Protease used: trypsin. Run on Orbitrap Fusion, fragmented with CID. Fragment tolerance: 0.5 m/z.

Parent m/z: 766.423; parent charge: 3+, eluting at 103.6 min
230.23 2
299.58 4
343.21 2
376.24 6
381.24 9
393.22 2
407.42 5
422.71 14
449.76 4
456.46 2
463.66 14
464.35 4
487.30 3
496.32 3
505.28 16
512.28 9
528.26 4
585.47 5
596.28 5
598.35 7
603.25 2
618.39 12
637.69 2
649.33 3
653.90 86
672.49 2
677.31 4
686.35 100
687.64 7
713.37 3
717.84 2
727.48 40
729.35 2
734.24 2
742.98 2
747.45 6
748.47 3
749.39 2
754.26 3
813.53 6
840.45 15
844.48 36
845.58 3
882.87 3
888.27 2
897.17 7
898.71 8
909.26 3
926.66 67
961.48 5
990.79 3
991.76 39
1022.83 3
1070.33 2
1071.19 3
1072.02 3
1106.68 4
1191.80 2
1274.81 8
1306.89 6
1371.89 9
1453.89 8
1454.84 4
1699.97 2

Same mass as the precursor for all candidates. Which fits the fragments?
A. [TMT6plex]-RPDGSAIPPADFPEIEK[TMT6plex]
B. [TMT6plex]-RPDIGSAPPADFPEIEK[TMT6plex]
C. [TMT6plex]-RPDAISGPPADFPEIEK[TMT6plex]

Best fit: A
b and y ion matches: 31 for A, 28 for B and 28 for C.

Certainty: secure, 99%
Peaks accounted for: y1 = 376.24, b6^2 = 407.42, y5^2 = 422.71, b7^2 = 463.66, y6^2 = 496.32, y2 = 505.28, b8^2 = 512.28, b3 = 598.35, y3 = 618.39, b11^2 = 653.90, y10^2 = 686.35, b12^2 = 727.48, y11^2 = 742.98, y4 = 747.45, y4 13C = 748.47, b6 = 813.53, b14^2 = 840.45, y5 = 844.48, y5 13C = 845.58, b15^2 = 897.17, a7 = 898.71, b7 = 926.66, y6 = 991.76, y7 = 1106.68, b10 = 1191.80, y9 = 1274.81, b11 = 1306.89, y10 = 1371.89, b12 = 1453.89, b12 13C = 1454.84, y14 = 1699.97